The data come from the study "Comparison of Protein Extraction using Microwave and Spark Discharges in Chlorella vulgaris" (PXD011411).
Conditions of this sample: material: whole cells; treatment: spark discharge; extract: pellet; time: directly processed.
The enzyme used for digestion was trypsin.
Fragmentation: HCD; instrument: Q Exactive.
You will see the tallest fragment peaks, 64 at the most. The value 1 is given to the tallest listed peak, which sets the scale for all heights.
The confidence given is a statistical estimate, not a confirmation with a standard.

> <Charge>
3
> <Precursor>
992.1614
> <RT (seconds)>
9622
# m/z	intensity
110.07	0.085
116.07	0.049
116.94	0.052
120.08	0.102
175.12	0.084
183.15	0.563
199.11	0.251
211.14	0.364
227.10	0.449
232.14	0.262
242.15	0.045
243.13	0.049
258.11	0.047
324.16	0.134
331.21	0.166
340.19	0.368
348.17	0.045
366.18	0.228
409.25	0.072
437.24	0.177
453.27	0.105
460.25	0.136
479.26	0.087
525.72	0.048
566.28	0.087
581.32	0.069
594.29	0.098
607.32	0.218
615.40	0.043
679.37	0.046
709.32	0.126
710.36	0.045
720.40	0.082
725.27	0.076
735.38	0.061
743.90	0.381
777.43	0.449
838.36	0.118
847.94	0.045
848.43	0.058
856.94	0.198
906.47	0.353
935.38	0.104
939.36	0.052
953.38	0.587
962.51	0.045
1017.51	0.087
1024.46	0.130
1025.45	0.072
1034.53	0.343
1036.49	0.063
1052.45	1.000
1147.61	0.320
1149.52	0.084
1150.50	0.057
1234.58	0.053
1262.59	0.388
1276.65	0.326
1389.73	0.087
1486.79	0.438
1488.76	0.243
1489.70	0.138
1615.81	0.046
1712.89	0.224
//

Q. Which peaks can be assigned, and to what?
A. 175.12 is y1 | 232.14 is y2 | 331.21 is y3 | 460.25 is y4 | 607.32 is y5 | 720.40 is y6 | 777.43 is y7 | 906.47 is y8 | 1034.53 is y9 | 1147.61 is y10 | 1276.65 is y11 | 1389.73 is y12 | 1486.79 is y13 | 743.90 is y13(2+) | 1712.89 is y15 | 856.94 is y15(2+) | 366.18 is b3 | 479.26 is b4 | 594.29 is b5 | 709.32 is b6 | 838.36 is b7 | 953.38 is b8 | 1052.45 is b9 | 1262.59 is b11 | 735.38 is y13-17(2+) | 847.94 is y15-18(2+) | 848.43 is y15-17(2+) | 348.17 is b3-18 | 935.38 is b8-18 | 1024.46 is a9 | 183.15 is int(PL-28) | 199.11 is int(PE-28) | 211.14 is int(PL) | 227.10 is int(PE) | 242.15 is int(LQ) | 243.13 is int(IE) | 258.11 is int(QE) | 324.16 is int(PEP) | 340.19 is int(LPE) | 437.24 is int(PLPE) | 453.27 is int(PIEL) | 566.28 is int(PEPIE) | 581.32 is int(PIELQ) | 679.37 is int(PEPIEL) | 110.07 is Imm-H | 120.08 is Imm-F

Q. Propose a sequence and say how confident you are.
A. LDHLDDEDVPLPEPIELQEGLFEVGR
P(correct): 99%

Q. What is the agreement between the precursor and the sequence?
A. The calculated m/z comes out at 992.1609, for an error of +0.5 ppm.

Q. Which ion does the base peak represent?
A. The peak at m/z 1052.45 is the ion b9, which here means the first 9 residues (LDHLDDEDV), charge 1+.

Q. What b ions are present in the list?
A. b3, b4, b5, b6, b7, b8, b9 and b11.